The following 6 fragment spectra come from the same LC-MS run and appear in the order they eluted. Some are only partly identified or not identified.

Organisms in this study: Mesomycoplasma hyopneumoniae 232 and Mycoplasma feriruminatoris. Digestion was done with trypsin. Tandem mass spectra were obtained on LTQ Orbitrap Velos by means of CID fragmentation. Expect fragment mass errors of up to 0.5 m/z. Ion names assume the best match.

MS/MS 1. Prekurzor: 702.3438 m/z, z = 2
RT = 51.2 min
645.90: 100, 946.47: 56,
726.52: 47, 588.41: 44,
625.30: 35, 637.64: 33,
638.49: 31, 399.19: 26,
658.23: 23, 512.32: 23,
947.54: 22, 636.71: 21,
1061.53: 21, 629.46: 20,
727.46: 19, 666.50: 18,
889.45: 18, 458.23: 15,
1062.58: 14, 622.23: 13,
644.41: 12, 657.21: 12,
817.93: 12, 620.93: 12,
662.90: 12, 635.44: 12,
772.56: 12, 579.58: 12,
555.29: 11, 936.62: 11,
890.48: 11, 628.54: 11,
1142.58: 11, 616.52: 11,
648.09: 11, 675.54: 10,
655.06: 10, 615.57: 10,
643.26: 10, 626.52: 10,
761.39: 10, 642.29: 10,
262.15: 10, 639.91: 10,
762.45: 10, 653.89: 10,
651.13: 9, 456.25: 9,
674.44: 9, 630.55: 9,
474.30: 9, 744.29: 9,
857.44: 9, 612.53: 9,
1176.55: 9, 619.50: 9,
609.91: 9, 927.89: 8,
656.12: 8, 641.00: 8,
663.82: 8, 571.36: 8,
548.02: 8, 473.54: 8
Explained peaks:
y11(2+) 645.90
y8 946.47
y6 726.52
y10(2+) 588.41
y5 625.30
y3 399.19
y4 512.32
y8 M+1 947.54
y9 1061.53
y6 M+1 727.46
y7 889.45
b4 458.23
y9 M+1 1062.58
y7 M+1 890.48
b10 1142.58
b7-18 761.39
y2 262.15
y8(2+) 473.54
Peptide: LN[Deamidated]NDGYTLIHDK
Probability correct: 50%
Close rivals: LNN[Deamidated]DGYTLIHDK (50%)

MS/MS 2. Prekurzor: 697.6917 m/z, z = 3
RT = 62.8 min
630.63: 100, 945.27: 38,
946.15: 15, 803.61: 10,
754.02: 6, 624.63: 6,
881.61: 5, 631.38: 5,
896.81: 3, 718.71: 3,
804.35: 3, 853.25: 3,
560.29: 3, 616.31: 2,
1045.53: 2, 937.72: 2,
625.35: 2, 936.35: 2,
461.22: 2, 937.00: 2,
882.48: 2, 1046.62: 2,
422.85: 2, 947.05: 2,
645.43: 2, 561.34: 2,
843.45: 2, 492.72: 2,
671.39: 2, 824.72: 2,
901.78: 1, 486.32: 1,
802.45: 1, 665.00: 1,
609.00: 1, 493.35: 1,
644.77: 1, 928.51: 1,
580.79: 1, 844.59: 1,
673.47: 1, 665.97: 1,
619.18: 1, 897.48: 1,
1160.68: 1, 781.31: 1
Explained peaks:
y18(3+) 630.63
y18(2+) 945.27
y15(2+) 803.61
y14(2+) 754.02
y17(2+) 896.81
y13(2+) 718.71
y16(2+) 853.25
y6 560.29
y10 1045.53
b18(2+) 937.72
Peptide: TTPSVVAFKN[Deamidated]NEEIVGDAAK
Probability correct: 60%
Close rivals: TTPSVVAFKNN[Deamidated]EEIVGDAAK (30%)

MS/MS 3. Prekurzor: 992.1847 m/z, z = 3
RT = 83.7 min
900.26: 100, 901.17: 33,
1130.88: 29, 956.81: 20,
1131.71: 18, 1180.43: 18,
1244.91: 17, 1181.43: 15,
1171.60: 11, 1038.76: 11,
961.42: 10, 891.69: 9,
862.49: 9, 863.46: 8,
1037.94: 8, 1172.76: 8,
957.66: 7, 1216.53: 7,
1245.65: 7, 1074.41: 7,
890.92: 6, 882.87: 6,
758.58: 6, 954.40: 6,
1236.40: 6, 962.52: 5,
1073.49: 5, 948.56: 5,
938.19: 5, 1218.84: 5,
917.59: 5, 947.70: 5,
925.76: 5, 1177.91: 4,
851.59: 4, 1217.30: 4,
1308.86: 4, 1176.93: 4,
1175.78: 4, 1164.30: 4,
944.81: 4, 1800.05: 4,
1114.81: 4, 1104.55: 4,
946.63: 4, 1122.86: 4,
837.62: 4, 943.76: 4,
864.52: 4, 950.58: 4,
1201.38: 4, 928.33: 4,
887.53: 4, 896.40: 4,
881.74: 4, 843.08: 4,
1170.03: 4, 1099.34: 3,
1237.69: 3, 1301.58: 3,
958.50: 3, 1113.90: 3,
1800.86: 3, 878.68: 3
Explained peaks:
y16(2+) 900.26
y20(2+) 1130.88
y17(2+) 956.81
y21(2+) 1180.43
y22(2+) 1244.91
y21-17(2+) or y21-18(2+) 1171.60
y19(2+) 1073.49
y15(2+) 851.59
b11 1175.78
y7 837.62
b23(2+) 1237.69
Peptide: LSN[Deamidated]GIEVNAYIPGEGHNLQEHSIVLIR as its M+1 isotope
Probability correct: 60%
Close rivals: LSN[Deamidated]GIEVNAYIPGEGHN[Deamidated]LQEHSIVLIR (15%); LSN[Deamidated]GIEVNAYIPGEGHNLQ[Deamidated]EHSIVLIR (5%)

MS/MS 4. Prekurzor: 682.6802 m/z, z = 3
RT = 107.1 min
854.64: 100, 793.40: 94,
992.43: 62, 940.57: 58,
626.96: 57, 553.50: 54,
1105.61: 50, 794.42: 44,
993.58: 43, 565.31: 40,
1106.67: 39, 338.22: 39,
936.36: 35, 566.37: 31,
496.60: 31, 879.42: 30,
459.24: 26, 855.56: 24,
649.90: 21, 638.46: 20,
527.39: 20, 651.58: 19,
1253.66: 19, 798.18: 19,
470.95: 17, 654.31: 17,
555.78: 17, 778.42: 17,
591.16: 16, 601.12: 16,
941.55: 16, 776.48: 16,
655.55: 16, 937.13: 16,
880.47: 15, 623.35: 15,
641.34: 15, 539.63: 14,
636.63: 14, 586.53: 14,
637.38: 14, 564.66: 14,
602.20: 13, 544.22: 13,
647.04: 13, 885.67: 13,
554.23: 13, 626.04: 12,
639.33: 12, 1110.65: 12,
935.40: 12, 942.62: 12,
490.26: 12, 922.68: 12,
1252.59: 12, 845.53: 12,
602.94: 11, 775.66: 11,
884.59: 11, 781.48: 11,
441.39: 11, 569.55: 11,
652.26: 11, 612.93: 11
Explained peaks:
b14(2+) 854.64
y6 793.40
b8 992.43
y7 940.57
b10(2+) 626.96
b9(2+) 553.50
b9 1105.61
y6 M+1 794.42
b8 M+1 993.58
y4 565.31
b9 M+1 1106.67
y2 338.22
b15(2+) 936.36
b8(2+) 496.60
b7 879.42
y8(2+) 527.39
b13(2+) 798.18
y7(2+) 470.95
y7 M+1 941.55
b7 M+1 880.47
b10 1252.59
b14-18(2+) 845.53
Peptide: DYEKEDVLLFIDNIYR as its M+1 isotope
Probability correct: 99%
Monoisotopic mass: 2044.0153 Da

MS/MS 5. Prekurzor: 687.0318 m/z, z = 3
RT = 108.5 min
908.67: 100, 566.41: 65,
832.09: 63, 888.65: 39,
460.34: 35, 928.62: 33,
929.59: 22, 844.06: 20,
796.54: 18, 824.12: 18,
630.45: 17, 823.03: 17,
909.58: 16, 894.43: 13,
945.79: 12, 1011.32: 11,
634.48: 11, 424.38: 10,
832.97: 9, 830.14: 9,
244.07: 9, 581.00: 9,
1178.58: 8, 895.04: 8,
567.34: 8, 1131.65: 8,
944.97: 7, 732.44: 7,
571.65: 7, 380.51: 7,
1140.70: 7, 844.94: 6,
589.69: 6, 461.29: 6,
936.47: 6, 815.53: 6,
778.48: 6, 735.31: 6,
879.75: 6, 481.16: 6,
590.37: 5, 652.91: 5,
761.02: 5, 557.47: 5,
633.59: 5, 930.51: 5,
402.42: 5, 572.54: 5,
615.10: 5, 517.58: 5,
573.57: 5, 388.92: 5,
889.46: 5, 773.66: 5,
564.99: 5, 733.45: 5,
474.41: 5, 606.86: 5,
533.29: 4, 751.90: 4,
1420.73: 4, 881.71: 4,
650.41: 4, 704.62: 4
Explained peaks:
b17(2+) 908.67
b11(2+) 566.41
y15(2+) 832.09
y16(2+) 888.65
y8 928.62
y8 M+1 929.59
b16(2+) 844.06
y14(2+) 796.54
y15-18(2+) 823.03
b7-18 634.48
y2 244.07
y10-18(2+) 581.00
y10 1178.58
b11 1131.65
y17(2+) 944.97
y6 732.44
b15-18(2+) 778.48
y13(2+) 761.02
b9 881.71
Peptide: GLLIAAINDPDPVVFLEPK with a calcium ion in place of two protons (+37.947 Da) (unlocalised)
Probability correct: 90%

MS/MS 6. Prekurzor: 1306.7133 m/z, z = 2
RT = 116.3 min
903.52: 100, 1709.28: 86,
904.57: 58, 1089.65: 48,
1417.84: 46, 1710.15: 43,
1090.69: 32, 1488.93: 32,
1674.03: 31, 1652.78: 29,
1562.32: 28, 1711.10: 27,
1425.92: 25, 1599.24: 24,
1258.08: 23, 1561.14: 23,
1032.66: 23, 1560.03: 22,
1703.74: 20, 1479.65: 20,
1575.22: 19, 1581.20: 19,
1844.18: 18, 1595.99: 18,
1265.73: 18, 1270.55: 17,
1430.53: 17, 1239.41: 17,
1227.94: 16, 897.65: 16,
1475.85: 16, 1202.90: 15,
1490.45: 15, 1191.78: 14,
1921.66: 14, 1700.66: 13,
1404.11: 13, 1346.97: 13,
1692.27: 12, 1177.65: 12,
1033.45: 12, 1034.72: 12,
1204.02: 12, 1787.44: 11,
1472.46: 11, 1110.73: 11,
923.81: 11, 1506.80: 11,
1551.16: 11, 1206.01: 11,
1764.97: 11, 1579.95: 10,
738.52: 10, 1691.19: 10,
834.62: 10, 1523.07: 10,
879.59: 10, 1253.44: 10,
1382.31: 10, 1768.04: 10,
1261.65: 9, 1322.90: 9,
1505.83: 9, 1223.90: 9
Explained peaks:
y8 903.52
b18 1709.28
y8 M+1 904.57
y10 1089.65
y13 1417.84
b18 M+1 1710.15
y10 M+1 1090.69
y14 1488.93
y15 M+1 1561.14
y9 1032.66
y15 1560.03
y11 1202.90
b11-18 1034.72
y11 M+1 1204.02
b17 1579.95
b18-18 1691.19
b16 1523.07
y17-18 1768.04
b14 1322.90
Peptide: LVSIGEAVGIIAAQSIGEPGTQLTMR as its M+1 isotope
Probability correct: 90%
Monoisotopic mass: 2610.4051 Da